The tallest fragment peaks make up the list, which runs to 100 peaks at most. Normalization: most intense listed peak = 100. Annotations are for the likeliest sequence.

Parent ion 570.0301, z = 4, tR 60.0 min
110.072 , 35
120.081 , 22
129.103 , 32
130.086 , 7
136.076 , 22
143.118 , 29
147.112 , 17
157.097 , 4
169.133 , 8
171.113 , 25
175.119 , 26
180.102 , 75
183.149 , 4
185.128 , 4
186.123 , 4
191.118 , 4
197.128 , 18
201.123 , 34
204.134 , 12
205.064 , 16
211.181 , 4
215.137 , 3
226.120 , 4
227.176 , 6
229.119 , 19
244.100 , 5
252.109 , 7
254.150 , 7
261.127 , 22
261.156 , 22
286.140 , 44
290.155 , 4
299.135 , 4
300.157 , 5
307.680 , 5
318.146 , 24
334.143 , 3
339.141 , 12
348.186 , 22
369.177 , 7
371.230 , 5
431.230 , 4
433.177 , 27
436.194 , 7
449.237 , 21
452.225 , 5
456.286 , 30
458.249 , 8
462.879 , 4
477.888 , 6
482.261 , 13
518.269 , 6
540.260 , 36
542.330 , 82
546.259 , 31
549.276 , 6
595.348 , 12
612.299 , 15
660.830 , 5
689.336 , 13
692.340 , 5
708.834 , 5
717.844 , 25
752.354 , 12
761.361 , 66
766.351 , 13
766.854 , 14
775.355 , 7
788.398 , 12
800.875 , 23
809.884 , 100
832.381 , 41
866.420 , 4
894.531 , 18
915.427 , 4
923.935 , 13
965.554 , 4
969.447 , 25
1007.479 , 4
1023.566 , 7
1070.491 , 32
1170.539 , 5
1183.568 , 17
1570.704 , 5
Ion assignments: 147.11 (y1 +K), 204.13 (y2 +G), 261.16 (y3 +G), 348.19 (y4 +S), 449.24 (y5 +T), 612.30 (y6 +Y), 775.36 (y7 +Y), 832.38 (y8 +G), 969.45 (y9 +H), 1070.49 (y10 +T), 1183.57 (y11 +L), 660.83 (y12++ +H), 689.34 (y13++ +G), 717.84 (y14++ +G), 761.36 (y15++ +S), 809.88 (y16++ +P), 540.26 (y16+++), 866.42 (y17++ +L), 923.94 (y18++ +D), 261.13 (b2 +IM(ox)), 318.15 (b3 +G), 431.23 (b4 +L), 546.26 (b5 +D), 129.10 (y1-H2O), 130.09 (y1-NH3), 186.12 (y2-H2O), 708.83 (y14-H2O++), 752.35 (y15-H2O++), 800.88 (y16-H2O++), 915.43 (y18-NH3++), 197.13 (b2-CH4SO), 254.15 (b3-CH4SO), 482.26 (b5-CH4SO), 595.35 (b6-CH4SO), 290.16 (a3), 143.12 (internal GL-CO), 171.11 (internal GL), 201.12 (internal LD-CO), 205.06 (internal M(ox)G), 215.14 (internal LT), 229.12 (internal LD), 252.11 (internal GGH), 286.14 (internal GLD), 299.14 (internal PSGG), 339.14 (internal SGGH), 433.18 (internal M(ox)GLD), 436.19 (internal PSGGH), 549.28 (internal PSGGHL), 110.07 (imm H), 136.08 (imm Y)
Ranked matches:
#1 IM(ox)GLDLPSGGHLTHGYYTSGGK, 0.99
Mods: oxidation on M2 | Formula: C100H153N27O32S | Calculated monoisotopic mass: 2276.0896 Da | Precursor error: +0.8 ppm | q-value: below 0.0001 | Measured neutral mass: 2276.091 Da | Order not shown by the fragments: I1-M2

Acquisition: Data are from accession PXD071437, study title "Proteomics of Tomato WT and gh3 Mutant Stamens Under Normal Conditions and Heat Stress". Source species: Solanum lycopersicum. The sample: strain: Micro-Tom; material: stamens from 10 mm floral buds. The digestion used trypsin. The mass spectrometer was Q Exactive.